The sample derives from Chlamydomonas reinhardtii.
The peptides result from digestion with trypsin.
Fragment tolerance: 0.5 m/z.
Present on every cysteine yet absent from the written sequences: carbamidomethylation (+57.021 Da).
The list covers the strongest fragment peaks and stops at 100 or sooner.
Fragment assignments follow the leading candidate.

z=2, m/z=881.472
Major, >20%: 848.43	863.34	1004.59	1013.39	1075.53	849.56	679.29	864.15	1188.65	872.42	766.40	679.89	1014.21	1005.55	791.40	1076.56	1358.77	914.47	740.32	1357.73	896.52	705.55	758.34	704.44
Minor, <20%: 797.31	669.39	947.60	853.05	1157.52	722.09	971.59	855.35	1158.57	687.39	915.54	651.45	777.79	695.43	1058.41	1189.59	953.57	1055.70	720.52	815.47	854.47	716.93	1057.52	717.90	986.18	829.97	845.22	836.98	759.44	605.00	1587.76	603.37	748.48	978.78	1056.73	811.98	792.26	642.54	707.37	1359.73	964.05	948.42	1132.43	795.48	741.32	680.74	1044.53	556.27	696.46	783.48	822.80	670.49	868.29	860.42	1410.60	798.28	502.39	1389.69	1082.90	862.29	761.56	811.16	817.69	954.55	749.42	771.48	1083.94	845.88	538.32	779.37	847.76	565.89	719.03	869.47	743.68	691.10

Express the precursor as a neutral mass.
In daltons, 1760.929, from (m/z − 1.00728) × 2.

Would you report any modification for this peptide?
No modifications to list.

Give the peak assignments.
502.39 -> y4; 603.37 -> y5 +T; 704.44 -> y6 +T; 791.40 -> y7 +S; 848.43 -> y8 +G; 947.60 -> y9 +V; 1004.59 -> y10 +G; 1075.53 -> y11 +A; 538.32 -> y11^2+; 1188.65 -> y12 +L; 651.45 -> y13^2+ +L; 1358.77 -> y14 +G; 679.89 -> y14^2+; 795.48 -> y17^2+ +SGS; 687.39 -> b8; 758.34 -> b9 +A; 815.47 -> b10 +G; 914.47 -> b11 +V; 971.59 -> b12 +G; 1389.69 -> b16; 1587.76 -> b18 +VV; 1057.52 -> y11-H2O; 556.27 -> b7-H2O; 669.39 -> b8-H2O; 740.32 -> b9-H2O; 797.31 -> b10-H2O; 896.52 -> b11-H2O; 953.57 -> b12-H2O; 872.42 -> p-H2O^2+; 670.49 -> b8-H2O isotope; 741.32 -> b9-H2O isotope; 759.44 -> b9 isotope; 792.26 -> y7 isotope; 798.28 -> b10-H2O isotope; 849.56 -> y8 isotope; 915.54 -> b11 isotope; 948.42 -> y9 isotope; 954.55 -> b12-H2O isotope; 1005.55 -> y10 isotope; 1076.56 -> y11 isotope; 1189.59 -> y12 isotope; 1359.73 -> y14 isotope

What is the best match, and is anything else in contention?
ATSGSGLLAGVGSTTEVVR (near certain)

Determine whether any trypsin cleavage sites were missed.
There are none.

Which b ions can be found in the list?
b8, b9, b10, b11, b12, b16 and b18.